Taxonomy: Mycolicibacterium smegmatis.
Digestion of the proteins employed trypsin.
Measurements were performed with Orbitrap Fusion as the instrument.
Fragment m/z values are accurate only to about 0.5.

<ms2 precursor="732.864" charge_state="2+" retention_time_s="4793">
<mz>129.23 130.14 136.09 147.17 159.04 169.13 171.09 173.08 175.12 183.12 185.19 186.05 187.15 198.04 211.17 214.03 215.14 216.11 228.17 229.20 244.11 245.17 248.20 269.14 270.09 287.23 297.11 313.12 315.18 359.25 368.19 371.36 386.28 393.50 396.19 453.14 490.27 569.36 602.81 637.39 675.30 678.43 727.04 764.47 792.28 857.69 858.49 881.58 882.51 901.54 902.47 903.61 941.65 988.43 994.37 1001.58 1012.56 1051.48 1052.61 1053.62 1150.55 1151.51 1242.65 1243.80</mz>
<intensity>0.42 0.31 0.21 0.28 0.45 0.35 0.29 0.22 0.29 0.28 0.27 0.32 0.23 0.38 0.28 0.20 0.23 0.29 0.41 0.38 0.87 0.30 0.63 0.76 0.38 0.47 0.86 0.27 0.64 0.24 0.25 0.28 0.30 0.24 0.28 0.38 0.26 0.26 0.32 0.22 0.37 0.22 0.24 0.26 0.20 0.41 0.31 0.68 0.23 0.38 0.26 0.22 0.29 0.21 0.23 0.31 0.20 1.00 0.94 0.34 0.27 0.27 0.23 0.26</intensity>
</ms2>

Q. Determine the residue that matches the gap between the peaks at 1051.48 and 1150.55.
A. Gap 99.07: valine (V), residue mass 99.07.

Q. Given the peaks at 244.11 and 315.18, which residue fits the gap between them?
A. Gap of 71.07 observed, consistent with residue mass 71.04 for alanine (A).

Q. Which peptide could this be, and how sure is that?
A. EGGAVGIDEFLETK (secure, 99%)

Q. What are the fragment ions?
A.
ion	m/z
y9	1051.48
b3	244.11
b4-H2O	297.11
y7	881.58
b4	315.18
y2	248.20
a2	159.04
b6-H2O	453.14
b2-H2O	169.13
a5	386.28
a3	216.11
b5-H2O	396.19
y1	147.17
y10	1150.55
y4	490.27
y3-H2O	359.25
b2	187.15
y7 13C	882.51
y5	637.39

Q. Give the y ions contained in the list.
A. y1, y2, y4, y5, y7, y9 and y10.